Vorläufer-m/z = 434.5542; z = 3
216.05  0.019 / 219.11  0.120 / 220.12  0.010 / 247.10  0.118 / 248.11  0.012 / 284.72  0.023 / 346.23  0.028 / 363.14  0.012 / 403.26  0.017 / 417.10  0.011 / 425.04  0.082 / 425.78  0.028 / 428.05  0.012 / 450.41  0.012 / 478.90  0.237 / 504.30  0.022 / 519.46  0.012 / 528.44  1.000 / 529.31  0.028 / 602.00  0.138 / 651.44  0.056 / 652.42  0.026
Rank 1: VFVGESDVHQGK
Conf.: 90%
Runners-up: n/a
Modified residues: none
Calculated monoisotopic mass: 1300.6412 Da
Explained intensity: 83%
Order taken from the database: G4-D7, V8-K12
What each peak is:
a2	219.11
b2	247.10
y5++	284.72
b3	346.23
y9++	478.90
a5	504.30
y10++	528.44
y11++	602.00

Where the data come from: Sample conditions: run type: fraction series; organism: Methanosaeta and Candidatus Velamenicoccus archaeovorus (enrichment culture); material: cells; medium: methanogenic medium with limonene as carbon source; fraction: gel slice 10. Proteolysis: trypsin. MS2 spectra: CID, acquired on LTQ Orbitrap Velos. MS2 resolution: low (0.5 m/z tolerance).